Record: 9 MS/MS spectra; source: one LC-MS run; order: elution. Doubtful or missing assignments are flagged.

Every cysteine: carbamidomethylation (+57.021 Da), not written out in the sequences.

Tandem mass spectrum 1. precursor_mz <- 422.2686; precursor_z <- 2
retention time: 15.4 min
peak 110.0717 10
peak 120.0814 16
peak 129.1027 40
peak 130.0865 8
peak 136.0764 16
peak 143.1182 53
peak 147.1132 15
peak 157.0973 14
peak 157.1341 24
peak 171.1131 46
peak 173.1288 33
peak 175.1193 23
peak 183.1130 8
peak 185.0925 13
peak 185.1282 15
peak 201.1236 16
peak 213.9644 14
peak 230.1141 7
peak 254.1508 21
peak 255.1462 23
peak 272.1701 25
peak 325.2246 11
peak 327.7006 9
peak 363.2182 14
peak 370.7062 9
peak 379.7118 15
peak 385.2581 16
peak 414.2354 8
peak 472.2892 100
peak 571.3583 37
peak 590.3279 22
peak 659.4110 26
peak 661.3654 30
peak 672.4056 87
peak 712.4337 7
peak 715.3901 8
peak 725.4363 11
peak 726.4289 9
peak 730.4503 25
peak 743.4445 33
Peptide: IATQLAVK
Assignment confidence: 0.90
Could also be: none close
Bonds covered: 4 of 7 | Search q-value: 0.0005 | From protein: T-complex protein 1 subunit eta (cct7, Q8JHG7) | Residues the ladder does not order: T3-Q4, L5-V7
Peak identities:
y1-H2O	129.1027
y1-NH3	130.0865
y1	147.1132
a2	157.1341
b2	185.1282
b4	414.2354
y6	659.4110
y7-H2O	712.4337
y7	730.4503

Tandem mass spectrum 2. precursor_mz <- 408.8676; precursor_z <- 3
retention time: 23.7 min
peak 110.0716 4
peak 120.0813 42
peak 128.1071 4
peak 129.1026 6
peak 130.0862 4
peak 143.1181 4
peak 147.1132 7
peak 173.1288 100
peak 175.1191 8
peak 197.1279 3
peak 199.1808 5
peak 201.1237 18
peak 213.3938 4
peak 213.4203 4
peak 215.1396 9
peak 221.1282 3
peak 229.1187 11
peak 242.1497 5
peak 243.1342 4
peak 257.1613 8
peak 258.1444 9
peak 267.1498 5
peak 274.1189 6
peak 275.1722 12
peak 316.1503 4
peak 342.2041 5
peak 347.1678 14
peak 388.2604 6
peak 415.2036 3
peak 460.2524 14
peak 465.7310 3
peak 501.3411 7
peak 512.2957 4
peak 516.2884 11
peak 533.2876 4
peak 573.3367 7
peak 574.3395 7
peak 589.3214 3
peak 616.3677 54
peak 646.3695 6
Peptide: FFTDSHETIK
Assignment confidence: 0.90
Could also be: none close
Bonds covered: 3 of 9 | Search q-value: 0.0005 | Residues the ladder does not order: D4-I9
Peak identities:
Imm-H	110.0716
Imm-F	120.0813
y1-H2O	129.1026
y1-NH3	130.0862
y1	147.1132
a2	267.1498
y7²⁺	415.2036
y8²⁺	465.7310

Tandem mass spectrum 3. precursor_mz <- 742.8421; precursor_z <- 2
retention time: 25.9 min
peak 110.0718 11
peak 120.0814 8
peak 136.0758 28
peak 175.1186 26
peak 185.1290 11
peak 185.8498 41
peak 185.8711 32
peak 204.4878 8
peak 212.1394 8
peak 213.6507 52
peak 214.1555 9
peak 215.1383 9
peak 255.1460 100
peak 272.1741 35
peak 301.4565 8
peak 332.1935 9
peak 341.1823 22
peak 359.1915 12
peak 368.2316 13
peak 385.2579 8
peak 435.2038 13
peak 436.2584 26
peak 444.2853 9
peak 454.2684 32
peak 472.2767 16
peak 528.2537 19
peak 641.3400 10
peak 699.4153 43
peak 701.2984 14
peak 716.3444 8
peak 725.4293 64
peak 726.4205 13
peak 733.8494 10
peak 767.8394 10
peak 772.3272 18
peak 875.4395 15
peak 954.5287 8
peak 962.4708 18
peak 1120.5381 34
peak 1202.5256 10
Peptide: GSGYGTSSFITHDR
Assignment confidence: 0.90
Could also be: none close
Bonds covered: 6 of 13 | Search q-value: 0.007 | From protein: Meprin A subunit (mep1ba, B8JKC0) | Residues the ladder does not order: G1-Y4, G5-T6, S8-F9, T11-D13
Peak identities:
Imm-H	110.0718
Imm-F	120.0814
Imm-Y	136.0758
y1	175.1186
y4	528.2537
y5	641.3400
y7	875.4395
y8	962.4708
y10	1120.5381

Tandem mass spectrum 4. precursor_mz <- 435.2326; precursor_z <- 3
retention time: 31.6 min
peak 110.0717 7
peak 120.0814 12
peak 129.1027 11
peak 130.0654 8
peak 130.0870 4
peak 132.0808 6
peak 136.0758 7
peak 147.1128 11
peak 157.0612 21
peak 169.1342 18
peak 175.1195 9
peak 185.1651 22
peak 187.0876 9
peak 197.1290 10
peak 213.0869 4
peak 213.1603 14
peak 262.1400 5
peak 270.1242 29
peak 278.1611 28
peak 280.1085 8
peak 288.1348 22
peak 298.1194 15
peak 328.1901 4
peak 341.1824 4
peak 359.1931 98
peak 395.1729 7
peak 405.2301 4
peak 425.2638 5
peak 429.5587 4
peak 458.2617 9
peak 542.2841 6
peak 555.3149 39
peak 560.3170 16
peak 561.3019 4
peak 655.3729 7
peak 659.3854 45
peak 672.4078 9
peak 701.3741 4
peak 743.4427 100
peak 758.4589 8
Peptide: KYEEVLHMVR
Assignment confidence: 0.90
Could also be: none close
Bonds covered: 4 of 9 | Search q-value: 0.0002 | From protein: Coatomer subunit alpha (copa, Q6DRK5) | Residues the ladder does not order: K1-V5, M8-V9
Peak identities:
Imm-H	110.0717
Imm-Y	136.0758
y1	175.1195
y5²⁺	328.1901
y3	405.2301
parent-NH3³⁺	429.5587
y4	542.2841
y5	655.3729

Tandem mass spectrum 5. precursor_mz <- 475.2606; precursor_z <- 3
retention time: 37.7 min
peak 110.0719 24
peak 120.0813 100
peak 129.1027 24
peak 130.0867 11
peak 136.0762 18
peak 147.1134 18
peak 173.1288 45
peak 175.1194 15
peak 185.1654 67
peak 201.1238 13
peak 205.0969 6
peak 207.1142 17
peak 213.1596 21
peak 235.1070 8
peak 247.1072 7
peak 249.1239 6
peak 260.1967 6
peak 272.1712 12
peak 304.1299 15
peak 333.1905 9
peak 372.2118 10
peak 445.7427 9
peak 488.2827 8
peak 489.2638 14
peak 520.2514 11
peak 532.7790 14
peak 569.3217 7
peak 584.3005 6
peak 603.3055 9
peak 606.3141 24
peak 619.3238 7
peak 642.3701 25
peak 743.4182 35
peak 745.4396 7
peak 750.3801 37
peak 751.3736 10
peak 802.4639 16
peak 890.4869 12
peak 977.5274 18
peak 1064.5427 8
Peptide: VIFSSFTGGQKPR
Assignment confidence: 0.99
Could also be: none close
Bonds covered: 8 of 12 | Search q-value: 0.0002 | From protein: Lipase maturation factor (lmf2b, F1Q4Q4) | Residues the ladder does not order: V1-I2, G8-K11
Peak identities:
Imm-F	120.0813
y1	175.1194
a2	185.1654
internal-FS-CO	207.1142
b2	213.1596
internal-FS	235.1070
internal-FT	249.1239
y2	272.1712
y7²⁺	372.2118
y8²⁺	445.7427
y9²⁺	489.2638
y10²⁺	532.7790
y11²⁺	606.3141
y6	642.3701
y7	743.4182
y8	890.4869
y9	977.5274
y10	1064.5427

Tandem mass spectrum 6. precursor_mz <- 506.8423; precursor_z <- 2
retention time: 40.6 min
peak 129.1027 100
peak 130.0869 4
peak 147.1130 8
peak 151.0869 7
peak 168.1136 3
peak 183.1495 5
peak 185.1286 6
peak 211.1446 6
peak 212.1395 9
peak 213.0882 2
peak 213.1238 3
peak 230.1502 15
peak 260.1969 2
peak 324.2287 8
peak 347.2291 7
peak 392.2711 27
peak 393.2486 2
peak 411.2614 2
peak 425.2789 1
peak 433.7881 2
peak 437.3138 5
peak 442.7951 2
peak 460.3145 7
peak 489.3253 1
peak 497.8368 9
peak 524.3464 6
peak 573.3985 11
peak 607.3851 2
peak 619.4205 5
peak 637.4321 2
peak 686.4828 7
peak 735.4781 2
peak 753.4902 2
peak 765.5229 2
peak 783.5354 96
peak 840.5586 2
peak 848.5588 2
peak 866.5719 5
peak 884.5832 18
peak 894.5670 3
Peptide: KTPLLLSIK
Assignment confidence: 0.99
Could also be: none close
Bonds covered: 8 of 8 | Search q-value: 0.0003 | From protein: chitinase (chia.1, Q7ZVF1) | Residues the ladder does not order: none
Peak identities:
y1-H2O	129.1027
y1-NH3	130.0869
y1	147.1130
internal-PL-CO	183.1495
internal-PL	211.1446
b2-H2O	212.1395
b2-NH3	213.1238
b2	230.1502
y2	260.1969
internal-PLL	324.2287
y3	347.2291
y7²⁺	392.2711
b8-NH3²⁺	425.2789
b8²⁺	433.7881
internal-PLLL	437.3138
y8²⁺	442.7951
y4	460.3145
parent-H2O²⁺	497.8368
internal-PLLLS	524.3464
y5	573.3985
internal-PLLLSI	637.4321
y6	686.4828
b7-H2O	735.4781
b7	753.4902
y7-H2O	765.5229
y7	783.5354
b8-H2O	848.5588
b8	866.5719
y8	884.5832

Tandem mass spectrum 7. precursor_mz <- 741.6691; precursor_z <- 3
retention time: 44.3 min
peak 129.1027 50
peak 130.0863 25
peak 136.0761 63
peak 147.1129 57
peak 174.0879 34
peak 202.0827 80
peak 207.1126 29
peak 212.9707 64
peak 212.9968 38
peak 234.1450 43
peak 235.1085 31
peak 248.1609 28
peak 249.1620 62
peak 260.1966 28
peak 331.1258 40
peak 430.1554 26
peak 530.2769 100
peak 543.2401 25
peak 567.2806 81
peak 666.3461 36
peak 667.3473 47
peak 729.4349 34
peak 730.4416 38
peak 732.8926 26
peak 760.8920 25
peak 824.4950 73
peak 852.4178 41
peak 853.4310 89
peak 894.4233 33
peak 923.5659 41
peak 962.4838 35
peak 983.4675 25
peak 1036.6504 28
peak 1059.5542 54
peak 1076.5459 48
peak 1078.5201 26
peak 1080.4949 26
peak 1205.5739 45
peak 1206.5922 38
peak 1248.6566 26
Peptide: AYNSPPEEM(ox)EPPETSIYPR
Assignment confidence: 0.60
Could also be: none close
Peak identities:
Imm-Y	136.0761
a2	207.1126
b2	235.1085
y9²⁺	530.2769
y15²⁺	894.4233
y8	962.4838
y9	1059.5542

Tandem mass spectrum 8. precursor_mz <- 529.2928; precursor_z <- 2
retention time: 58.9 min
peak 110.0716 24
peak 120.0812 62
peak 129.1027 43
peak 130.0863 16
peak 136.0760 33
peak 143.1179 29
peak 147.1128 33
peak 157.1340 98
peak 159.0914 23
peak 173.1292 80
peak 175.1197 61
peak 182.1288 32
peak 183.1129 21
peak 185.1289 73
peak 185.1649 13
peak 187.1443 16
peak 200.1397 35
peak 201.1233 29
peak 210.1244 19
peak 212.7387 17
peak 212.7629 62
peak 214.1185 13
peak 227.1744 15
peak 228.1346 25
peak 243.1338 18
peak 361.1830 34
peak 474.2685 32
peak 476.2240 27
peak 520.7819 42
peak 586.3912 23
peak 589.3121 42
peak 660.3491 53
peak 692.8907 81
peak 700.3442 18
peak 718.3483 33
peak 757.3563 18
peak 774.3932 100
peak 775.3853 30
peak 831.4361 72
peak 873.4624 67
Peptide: ALVNWIGER
Assignment confidence: 0.99
Could also be: none close
Bonds covered: 6 of 8 | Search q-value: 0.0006 | From protein: Si:dkey-239i20.4 isoform X1 (si:dkey-239i20.4, A0AA53ECJ5) | Residues the ladder does not order: A1-L2, G7-E8
Peak identities:
a2	157.1340
Imm-W	159.0914
y1	175.1197
b2	185.1289
y3	361.1830
y4	474.2685
parent-NH3²⁺	520.7819
y5	660.3491
y6	774.3932
y7	873.4624

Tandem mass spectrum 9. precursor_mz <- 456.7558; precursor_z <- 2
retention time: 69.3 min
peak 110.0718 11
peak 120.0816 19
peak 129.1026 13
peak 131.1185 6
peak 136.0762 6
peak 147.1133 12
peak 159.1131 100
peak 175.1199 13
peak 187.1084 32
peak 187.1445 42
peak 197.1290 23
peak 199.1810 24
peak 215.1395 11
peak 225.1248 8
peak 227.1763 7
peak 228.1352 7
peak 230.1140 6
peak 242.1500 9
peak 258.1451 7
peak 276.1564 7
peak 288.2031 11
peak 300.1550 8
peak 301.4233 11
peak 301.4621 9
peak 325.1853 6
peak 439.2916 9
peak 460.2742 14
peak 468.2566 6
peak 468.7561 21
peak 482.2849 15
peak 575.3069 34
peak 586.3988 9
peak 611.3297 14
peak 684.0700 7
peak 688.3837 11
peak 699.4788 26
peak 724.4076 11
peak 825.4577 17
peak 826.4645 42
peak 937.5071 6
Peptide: (pyro)-QILDALEK
Assignment confidence: 0.99
Could also be: none close
Bonds covered: 5 of 7 | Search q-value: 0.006 | From protein: Fibronectin type-III domain-containing protein (LOC110437898, A0AB32TFN5) | Residues the ladder does not order: Q1-I2, A5-L6
Peak identities:
y1-H2O	129.1026
y1	147.1133
a2	197.1290
b2	225.1248
y2-H2O	258.1451
y2	276.1564
y4	460.2742
y5	575.3069
y6	688.3837
Probable second peptide in the scan: SVILQTLEGHLR [z=3] - y1 175.1199, b2 187.1084, y2 288.2031, y4 482.2849, y5 611.3297, y6 724.4076, y7 825.4577

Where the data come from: Source species: Danio rerio. Conditions of this sample: material: gastrointestinal tract. For digestion, trypsin was used. The measurements used Q Exactive HF as the mass spectrometer and HCD for fragmentation.